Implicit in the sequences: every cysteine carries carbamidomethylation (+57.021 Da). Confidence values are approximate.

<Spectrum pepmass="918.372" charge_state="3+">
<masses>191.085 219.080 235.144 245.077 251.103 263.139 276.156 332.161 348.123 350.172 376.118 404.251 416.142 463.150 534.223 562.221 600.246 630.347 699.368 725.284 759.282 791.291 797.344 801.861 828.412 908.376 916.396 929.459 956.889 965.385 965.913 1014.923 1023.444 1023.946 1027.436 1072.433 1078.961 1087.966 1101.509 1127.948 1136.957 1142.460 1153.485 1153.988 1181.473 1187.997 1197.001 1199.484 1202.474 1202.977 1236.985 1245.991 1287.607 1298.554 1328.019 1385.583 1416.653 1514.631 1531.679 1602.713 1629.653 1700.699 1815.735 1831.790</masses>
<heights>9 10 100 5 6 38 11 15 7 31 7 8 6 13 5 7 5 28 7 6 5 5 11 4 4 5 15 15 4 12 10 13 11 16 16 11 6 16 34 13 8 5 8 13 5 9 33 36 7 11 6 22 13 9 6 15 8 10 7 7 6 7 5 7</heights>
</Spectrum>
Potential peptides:
  VYSMEDVNDADESVGDTES[Phospho]PEKEK: secure
Mods: phosphorylation on S19
Elemental formula: C109H170N27O52PS
Calculated monoisotopic mass: 2752.0946 Da
Share of listed intensity explained: 93%
Stretches of unproven order: V1-Y2, T17-E18, P20-E21, E23-K24
Explained peaks:
int(SM-CO): 191.09
int(SM): 219.08
a2: 235.14
int(ED): 245.08
int(YS): 251.10
b2: 263.14
y2: 276.16
b3-H2O: 332.16
int(SME): 348.12
b3: 350.17
int(MED): 376.12
y3: 404.25
int(NDAD): 416.14
int(SMED): 463.15
y10²⁺: 600.25
y5: 630.35
y6-H3PO4: 699.37
b6: 725.28
y6: 797.34
y15-H3PO4²⁺: 801.86
y7-H3PO4: 828.41
y17-H3PO4²⁺: 916.40
y8-H3PO4: 929.46
y17²⁺: 965.39
y18²⁺: 1014.92
y19-H3PO4²⁺: 1023.44
y19-H3PO4²⁺ isotope: 1023.95
y8: 1027.44
y19²⁺: 1072.43
y20-H3PO4²⁺: 1087.97
y10-H3PO4: 1101.51
y20-H2O²⁺: 1127.95
y20²⁺: 1136.96
y9: 1142.46
y21-H3PO4²⁺: 1153.49
y21-H3PO4²⁺ isotope: 1153.99
y10-H2O: 1181.47
y22-H3PO4²⁺: 1197.00
y10: 1199.48
y21²⁺: 1202.47
y21²⁺ isotope: 1202.98
y22-H2O²⁺: 1236.99
y22²⁺: 1245.99
y12-H3PO4: 1287.61
y11: 1298.55
y12: 1385.58
y13-H3PO4: 1416.65
y13: 1514.63
y14-H3PO4: 1531.68
y15-H3PO4: 1602.71
y14: 1629.65
y15: 1700.70
y16: 1815.74
y17-H3PO4: 1831.79

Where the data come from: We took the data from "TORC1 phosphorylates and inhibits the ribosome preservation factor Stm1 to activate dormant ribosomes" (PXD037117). Species in the dataset: Saccharomyces cerevisiae and Homo sapiens. Sample conditions: extract: phosphopeptides (Fe(III)-IMAC enrichment). MS/MS acquired on Orbitrap Fusion Lumos.